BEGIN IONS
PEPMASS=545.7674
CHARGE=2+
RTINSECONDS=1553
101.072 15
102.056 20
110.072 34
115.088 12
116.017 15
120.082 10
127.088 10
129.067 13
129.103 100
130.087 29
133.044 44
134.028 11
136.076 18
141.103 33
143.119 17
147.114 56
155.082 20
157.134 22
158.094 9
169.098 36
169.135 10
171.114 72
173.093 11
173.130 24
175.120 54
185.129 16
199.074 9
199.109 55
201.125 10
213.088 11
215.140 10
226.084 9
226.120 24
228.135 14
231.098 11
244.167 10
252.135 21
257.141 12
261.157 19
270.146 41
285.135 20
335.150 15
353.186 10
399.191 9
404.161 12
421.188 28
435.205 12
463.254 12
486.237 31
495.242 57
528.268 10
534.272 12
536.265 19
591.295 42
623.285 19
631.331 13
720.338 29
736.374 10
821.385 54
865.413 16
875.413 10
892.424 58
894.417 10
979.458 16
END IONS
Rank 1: TPATEGLC[+57.0215]NK - 99%
Mods: carbamidomethylation on C8; Formula: C44H75N13O17S; Calculated monoisotopic mass: 1089.5125 Da; Precursor mass error: +7.1 ppm
Fragment ions: y1 +K (147.114), y2 +N (261.157), y3 +C[+57.0215] (421.188), y4 +L (534.272), y5 +G (591.295), y6 +E (720.338), y7 +T (821.385), y8 +A (892.424), y9^2 +P (495.242), b2 +TP (199.109), b3 +A (270.146), y1-H2O (129.103), y1-NH3 (130.087), y3-NH3 (404.161), y9-H2O^2 (486.237), b3-H2O (252.135), b4-H2O (353.186), a2 (171.114), int. PA-CO (141.103), int. AT-H2O (155.082), int. PA (169.098), int. AT (173.093), int. TE-H2O (213.088), int. TE (231.098), int. PATE (399.191), E immonium (102.056), C(cam) immonium (133.044)

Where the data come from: The sample was obtained from Homo sapiens. The sample: method: Q Exactive, LC-MS/MS. Method used for fragmentation: HCD.